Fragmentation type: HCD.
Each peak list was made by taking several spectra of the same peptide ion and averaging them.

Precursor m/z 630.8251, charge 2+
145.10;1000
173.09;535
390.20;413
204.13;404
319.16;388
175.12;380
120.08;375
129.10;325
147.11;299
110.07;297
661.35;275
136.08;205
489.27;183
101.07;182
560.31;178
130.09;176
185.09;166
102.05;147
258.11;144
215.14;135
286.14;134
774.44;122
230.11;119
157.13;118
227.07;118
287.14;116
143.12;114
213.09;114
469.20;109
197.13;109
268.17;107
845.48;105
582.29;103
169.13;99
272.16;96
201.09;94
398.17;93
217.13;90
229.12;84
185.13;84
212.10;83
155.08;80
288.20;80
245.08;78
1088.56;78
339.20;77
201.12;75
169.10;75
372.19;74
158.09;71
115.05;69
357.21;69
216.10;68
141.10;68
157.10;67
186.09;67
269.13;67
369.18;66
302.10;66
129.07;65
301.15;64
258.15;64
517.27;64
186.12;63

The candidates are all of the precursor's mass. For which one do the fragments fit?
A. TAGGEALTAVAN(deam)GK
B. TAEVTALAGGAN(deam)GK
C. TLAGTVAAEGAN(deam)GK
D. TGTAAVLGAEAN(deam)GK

A. Ion matches (b and y): 13 for A, 6 for B, 5 for C and 4 for D.

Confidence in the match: high, 99%
Assigned peaks: AG-CO internal 101.07; immonium E 102.05; GG internal 115.05; AG internal 129.07; y1-H2O 129.10; y1-NH3 130.09; a2 145.10; y1 147.11; b2-H2O 155.08; AL-CO internal 157.13; b2 173.09; AL internal 185.13; AGG internal 186.09; y2-H2O 186.12; LT-H2O internal 197.13; EA internal 201.09; y2 204.13; b3-H2O 212.10; LT internal 215.14; b3 230.11; GEA internal 258.11; b4-H2O 269.13; TAV internal 272.16; VAN(deam) internal 286.14; b4 287.14; y3-H2O 301.15; y3 319.16; ALTA internal 357.21; y4-H2O 372.19; y4 390.20; b5-H2O 398.17; b6-H2O 469.20; y5 489.27; y6 560.31; b7-H2O 582.29; y7 661.35; y8 774.44; y9 845.48; y12 1088.56